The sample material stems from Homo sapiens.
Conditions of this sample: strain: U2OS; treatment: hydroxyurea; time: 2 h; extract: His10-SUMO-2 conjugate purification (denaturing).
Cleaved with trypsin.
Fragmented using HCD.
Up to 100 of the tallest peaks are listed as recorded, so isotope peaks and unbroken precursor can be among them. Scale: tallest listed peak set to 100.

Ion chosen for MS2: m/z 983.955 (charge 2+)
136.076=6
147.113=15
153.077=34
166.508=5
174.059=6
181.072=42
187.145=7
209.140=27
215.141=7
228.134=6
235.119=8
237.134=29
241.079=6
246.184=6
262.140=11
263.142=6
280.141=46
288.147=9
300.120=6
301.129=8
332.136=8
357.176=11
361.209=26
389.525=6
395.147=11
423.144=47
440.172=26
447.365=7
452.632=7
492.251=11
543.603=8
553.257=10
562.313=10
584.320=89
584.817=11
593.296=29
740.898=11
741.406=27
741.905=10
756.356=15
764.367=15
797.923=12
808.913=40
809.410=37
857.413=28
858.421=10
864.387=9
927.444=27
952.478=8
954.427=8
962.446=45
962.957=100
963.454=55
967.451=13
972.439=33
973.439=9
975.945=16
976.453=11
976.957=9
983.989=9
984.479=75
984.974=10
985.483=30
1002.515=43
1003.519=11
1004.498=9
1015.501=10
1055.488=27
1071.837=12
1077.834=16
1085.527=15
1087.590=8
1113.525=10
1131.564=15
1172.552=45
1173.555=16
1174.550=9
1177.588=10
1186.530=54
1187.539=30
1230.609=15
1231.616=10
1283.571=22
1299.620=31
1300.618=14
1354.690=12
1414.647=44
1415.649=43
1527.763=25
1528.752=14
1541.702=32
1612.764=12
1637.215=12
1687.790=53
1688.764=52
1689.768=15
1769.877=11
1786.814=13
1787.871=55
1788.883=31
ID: (carb)-HVC(cam)LNQSIDTYTMVDK
Confidence in the match: near certain
Other contenders: n/a
Modified residues: carbamylation on the N-terminus and carbamidomethylation on C3 | Elemental formula: C82H131N23O29S2 | Matched intensity: 33% | Backbone bonds with an ion: 14 of 15 | Species: Homo sapiens | Observed mass: 1965.895 Da
Fragment assignments: y1 +K (147.113); y2 +D (262.140); y3 +V (361.209); y4 +M (492.251); y5 +T (593.296); y6 +Y (756.356); y7 +T (857.413); y8 +D (972.439); y9 +I (1085.527); y10 +S (1172.552); y12 +NQ (1414.647); y13 2+ +L (764.367); y14 +C(cam) (1687.790); y15 +V (1786.814); b1 +(carb)-H (181.072); b2 +V (280.141); b3 +C(cam) (440.172); b4 +L (553.257); y8-H2O (954.427); y11-NH3 (1283.571); b7-H2O (864.387); b14-NH3 (1688.764); a1 (153.077); imm. Y (136.076); y7 isotope (858.421); y8 isotope (973.439); y10 isotope (1173.555); y10 2nd isotope (1174.550); y12 isotope (1415.649); b14-NH3 isotope (1689.768)